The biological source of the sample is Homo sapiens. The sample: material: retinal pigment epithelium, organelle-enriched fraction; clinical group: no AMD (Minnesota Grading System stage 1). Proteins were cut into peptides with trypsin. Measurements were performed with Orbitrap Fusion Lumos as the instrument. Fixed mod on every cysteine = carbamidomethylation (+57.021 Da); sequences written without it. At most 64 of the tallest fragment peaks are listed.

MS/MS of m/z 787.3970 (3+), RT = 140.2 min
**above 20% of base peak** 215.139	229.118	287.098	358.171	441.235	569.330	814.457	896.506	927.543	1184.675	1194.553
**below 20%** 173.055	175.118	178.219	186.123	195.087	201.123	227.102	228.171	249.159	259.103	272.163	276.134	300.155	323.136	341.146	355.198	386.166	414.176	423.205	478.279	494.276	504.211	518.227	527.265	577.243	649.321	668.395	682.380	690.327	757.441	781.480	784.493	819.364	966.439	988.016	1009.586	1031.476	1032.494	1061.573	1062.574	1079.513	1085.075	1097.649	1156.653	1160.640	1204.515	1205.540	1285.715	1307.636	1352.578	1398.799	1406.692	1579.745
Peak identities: y2 +PV at 215.139; y4 +PE at 441.235; y5 +K at 569.330; y6 +V at 668.395; y7 +L at 781.480; y8 +D at 896.506; y9 +L at 1009.586; y10 +F at 1156.653; y11 +E at 1285.715; y12 +L at 1398.799; y16++ at 988.016; b2 +GD at 173.055; b3 +N at 287.098; b4 +V at 386.166; b10 at 1204.515; a3 at 259.103; a4 at 358.171; int(KPE) at 355.198; int(EFH) at 414.176; int(YEFH) at 577.243
Best match: GDNVYEFHLEFLDLVKPEPV, probability 99%
PTMs: none; Calculated monoisotopic mass: 2359.1736 Da; Error: -1.9 ppm; Intensity explained: 41%; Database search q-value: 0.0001; From protein: Very-long-chain (3R)-3-hydroxyacyl-CoA dehydratase 3 (HACD3, Q9P035); Protein positions: 51-70; Species: Homo sapiens; Precursor neutral mass: 2359.169 Da; Order not shown by the fragments: G1-D2, Y5-H8, P17-E18, P19-V20